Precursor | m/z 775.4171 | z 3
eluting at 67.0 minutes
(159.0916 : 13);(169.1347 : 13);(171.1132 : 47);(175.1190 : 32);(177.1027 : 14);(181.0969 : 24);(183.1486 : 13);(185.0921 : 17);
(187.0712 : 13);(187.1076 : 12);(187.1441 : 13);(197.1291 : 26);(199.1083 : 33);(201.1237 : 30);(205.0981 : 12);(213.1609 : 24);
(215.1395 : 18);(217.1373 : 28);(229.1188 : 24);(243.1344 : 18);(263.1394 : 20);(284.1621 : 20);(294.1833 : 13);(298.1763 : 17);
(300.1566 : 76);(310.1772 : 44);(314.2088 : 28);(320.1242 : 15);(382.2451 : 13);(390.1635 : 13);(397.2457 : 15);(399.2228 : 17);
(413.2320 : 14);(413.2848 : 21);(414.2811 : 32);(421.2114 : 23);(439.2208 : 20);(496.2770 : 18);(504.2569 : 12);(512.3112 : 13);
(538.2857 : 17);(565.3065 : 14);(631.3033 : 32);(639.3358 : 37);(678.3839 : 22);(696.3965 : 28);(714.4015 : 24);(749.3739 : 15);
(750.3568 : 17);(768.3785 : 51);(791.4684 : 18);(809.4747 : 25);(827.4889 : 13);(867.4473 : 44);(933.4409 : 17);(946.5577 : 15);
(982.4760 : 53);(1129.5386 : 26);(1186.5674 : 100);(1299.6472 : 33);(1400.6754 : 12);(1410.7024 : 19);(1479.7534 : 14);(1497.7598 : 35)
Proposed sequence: LGEIVTTIPTIGFN[Deamidated]VETVEYK
Confidence: confident, 99%
PTMs: deamidation on N14 | Mass error: +4.1 ppm | Share of listed intensity explained: 70% | Bond coverage: 16 of 20 | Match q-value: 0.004 | Order not fixed by the main ion series: L1-G2, I4-V5, Y20-K21
Fragment matches: y10 1186.5674, b3 300.1566, y8 982.4760, y6 768.3785, b2 171.1132, y2 310.1772, y7 867.4473, y5 639.3358, y13 1497.7598, internal PT 199.1083, y11 1299.6472, internal VT 201.1237, internal IVT 314.2088, b7-H2O 696.3965, y9 1129.5386, internal TI-H2O 197.1291, b8-H2O 809.4747, internal VE 229.1188, b7 714.4015, internal IV 213.1609, internal PT-H2O 181.0969, y3-H2O 421.2114, y3 439.2208, internal EI 243.1344, internal TI 215.1395, internal GEIV 399.2228, y4 538.2857, y6-H2O 750.3568, internal GFN[Deamidated] 320.1242, y13²⁺ 749.3739, internal GF-CO 177.1027, y13-H2O 1479.7534, internal TI-CO 187.1441, b8 827.4889, internal GE 187.0712, b5 512.3112, y12 1400.6754, internal GF 205.0981

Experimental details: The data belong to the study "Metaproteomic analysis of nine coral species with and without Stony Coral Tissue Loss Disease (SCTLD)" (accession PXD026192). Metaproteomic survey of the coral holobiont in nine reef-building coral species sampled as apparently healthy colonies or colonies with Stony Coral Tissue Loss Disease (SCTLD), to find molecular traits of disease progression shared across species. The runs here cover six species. Recorded for this sample: organism: Pseudodiploria strigosa; material: coral nubbin (tissue with skeleton). The digest was prepared with trypsin. Instrument of acquisition: Orbitrap Fusion Lumos.